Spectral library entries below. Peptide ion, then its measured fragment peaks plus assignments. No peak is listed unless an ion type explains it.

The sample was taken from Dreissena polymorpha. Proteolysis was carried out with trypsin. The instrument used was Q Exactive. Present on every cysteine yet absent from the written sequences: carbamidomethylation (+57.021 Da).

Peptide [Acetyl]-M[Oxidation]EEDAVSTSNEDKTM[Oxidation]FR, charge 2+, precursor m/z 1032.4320
  1430.654,31 "y12"
  1366.664,27 "y12-64"
  1331.593,94 "y11"
  1267.590,100 "y11-64"
  1244.561,30 "y10"
  1143.508,23 "y9"
  1056.482,8 "y8"
  1000.433,35 "precursor-64^2"
  813.398,8 "y6"
  751.354,9 "y13^2"
  698.368,19 "y5"
  666.300,11 "y11^2"
  634.199,54 "b5"
  616.196,10 "b5-18"
  563.167,67 "b4"
  499.166,22 "b4-64"
  469.226,8 "y3"
  448.140,10 "b3"
  445.156,26 "int EEDA"
  374.118,55 "int EED"
  356.109,30 "int EED-18"
  319.094,29 "b2"
  259.093,12 "int EE"
  255.098,11 "b2-64"
  241.082,9 "int EE-18"
  190.053,63 "b1"
  175.119,12 "y1"
Confidence in the match: 0.99

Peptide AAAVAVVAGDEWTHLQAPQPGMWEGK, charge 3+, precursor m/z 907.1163
  1579.764,7 "y14"
  1478.721,15 "y13"
  1341.662,14 "y12"
  1228.572,11 "y11"
  1211.553,15 "y11-17"
  1168.567,7 "y21^2"
  1100.518,26 "y10"
  1069.492,9 "y19^2"
  1033.965,9 "y18^2"
  1029.478,44 "y9"
  915.402,7 "y8-17"
  804.372,100 "y7"
  650.294,9 "y5"
  601.244,13 "int PGMWE"
  582.360,7 "b7"
  519.257,23 "y4"
  483.292,35 "b6"
  384.223,57 "b5"
  356.229,14 "a5"
  341.219,10 "int AVAV"
  333.177,11 "y3"
  315.166,9 "y3-18"
  313.187,44 "b4"
  286.121,7 "int PGM"
  285.192,24 "a4"
  270.181,10 "int VAV"
  242.149,26 "int LQ"
  226.118,7 "int PQ"
  214.118,66 "b3"
  204.134,20 "y2"
Confidence in the match: 0.99

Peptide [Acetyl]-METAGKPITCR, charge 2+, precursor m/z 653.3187
  1132.573,5 "y10"
  1003.540,15 "y9"
  902.488,24 "y8"
  831.452,44 "y7"
  774.428,8 "y6"
  646.335,100 "y5"
  644.811,3 "precursor-17^2"
  629.308,5 "y5-17"
  566.790,4 "y10^2"
  502.268,7 "y9^2"
  457.175,17 "b4-18"
  436.198,5 "y3"
  404.148,12 "b3"
  386.138,31 "b3-18"
  376.154,4 "a3"
  323.671,4 "y5^2"
  303.101,22 "b2"
  257.161,4 "int AGK"
  186.124,22 "int GK"
  175.119,24 "y1"
  174.058,23 "b1"
  158.093,4 "y1-17"
  146.064,12 "a1"
  104.053,7 "imm M"
  102.055,17 "imm E"
Confidence in the match: 0.99